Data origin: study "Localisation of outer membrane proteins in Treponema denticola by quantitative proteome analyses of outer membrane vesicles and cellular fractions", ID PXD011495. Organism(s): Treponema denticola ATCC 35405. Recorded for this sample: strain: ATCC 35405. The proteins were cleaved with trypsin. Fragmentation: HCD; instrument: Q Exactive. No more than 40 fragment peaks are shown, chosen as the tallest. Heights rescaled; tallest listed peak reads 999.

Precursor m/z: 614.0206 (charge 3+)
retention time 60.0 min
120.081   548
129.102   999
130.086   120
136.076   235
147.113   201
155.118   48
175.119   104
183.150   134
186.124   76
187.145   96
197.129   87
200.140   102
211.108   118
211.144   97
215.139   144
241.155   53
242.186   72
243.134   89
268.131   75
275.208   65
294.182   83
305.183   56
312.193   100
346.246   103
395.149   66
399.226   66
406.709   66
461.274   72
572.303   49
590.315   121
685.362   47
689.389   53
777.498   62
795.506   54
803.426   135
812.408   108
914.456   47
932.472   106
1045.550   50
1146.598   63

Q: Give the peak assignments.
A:
m/z 147.11: y1
m/z 275.21: y2
m/z 346.25: y3
m/z 461.27: y4
m/z 590.32: y5
m/z 689.39: y6
m/z 803.43: y7
m/z 932.47: y8
m/z 1045.55: y9
m/z 1146.60: y10
m/z 242.19: b2
m/z 795.51: b7
m/z 129.10: y1-H2O
m/z 130.09: y1-NH3
m/z 572.30: y5-H2O
m/z 914.46: y8-H2O
m/z 777.50: b7-H2O
m/z 294.18: int. PLT-H2O
m/z 312.19: int. PLT

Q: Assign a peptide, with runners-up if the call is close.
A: IKIEPLTLENVEDAKK
Estimated confidence: almost certain, 99%